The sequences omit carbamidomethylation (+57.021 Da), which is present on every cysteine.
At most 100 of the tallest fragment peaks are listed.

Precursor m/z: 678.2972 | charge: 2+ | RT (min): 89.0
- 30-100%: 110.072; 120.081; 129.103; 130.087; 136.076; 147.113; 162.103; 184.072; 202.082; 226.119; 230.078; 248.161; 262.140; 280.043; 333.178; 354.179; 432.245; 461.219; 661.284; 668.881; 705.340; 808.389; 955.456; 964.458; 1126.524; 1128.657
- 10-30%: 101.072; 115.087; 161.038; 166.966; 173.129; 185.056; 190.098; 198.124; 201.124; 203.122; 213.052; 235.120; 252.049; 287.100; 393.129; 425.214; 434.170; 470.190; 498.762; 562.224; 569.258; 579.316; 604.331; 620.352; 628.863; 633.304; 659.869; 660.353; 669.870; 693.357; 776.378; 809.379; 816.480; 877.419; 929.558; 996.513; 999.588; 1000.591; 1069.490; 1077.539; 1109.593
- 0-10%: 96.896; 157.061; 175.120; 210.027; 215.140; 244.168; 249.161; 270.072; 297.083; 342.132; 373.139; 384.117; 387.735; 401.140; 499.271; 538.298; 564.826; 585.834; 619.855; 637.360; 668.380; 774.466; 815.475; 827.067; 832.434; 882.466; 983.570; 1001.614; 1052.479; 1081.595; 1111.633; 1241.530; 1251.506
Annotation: y1 +K = 147.11 | y2 +D = 262.14 | y3 +A = 333.18 | y4 +V = 432.25 | y5 +F = 579.32 | y6 +N = 693.36 | y7 +D = 808.39 | y8 +F = 955.46 | y9 +N = 1069.49 | y10 +G = 1126.52 | y11 +D = 1241.53 | b2 +ND = 230.08 | b3 +G = 287.10 | b4 +N = 401.14 | y1-H2O = 129.10 | y1-NH3 = 130.09 | y9-NH3 = 1052.48 | b2-NH3 = 213.05 | b3-NH3 = 270.07 | b4-NH3 = 384.12 | a2 = 202.08 | internal DGNF = 434.17 | F immonium = 120.08
Match: NDGNFDNFVADK, probability 99%
Modifications: none
Elemental formula: C58H82N16O22
Precursor mass error: +0.7 ppm
Explained intensity: 37%
Bonds covered: 11 of 11
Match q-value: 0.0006
Protein: Protein disulfide-isomerase A4 (Pdia4, P08003)
Position in protein: 61-72
Species: Mus musculus
Termini: one end was not made by the enzyme
Residues whose order the peaks leave open: none

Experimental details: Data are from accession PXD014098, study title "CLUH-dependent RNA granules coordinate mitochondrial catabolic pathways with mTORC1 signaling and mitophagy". Origin (species): Mus musculus. The sample: material: primary hepatocytes; genotype: liver-specific Cluh knockout. Digestion enzyme: trypsin. Instrument used: Q Exactive. Fragmentation used: HCD.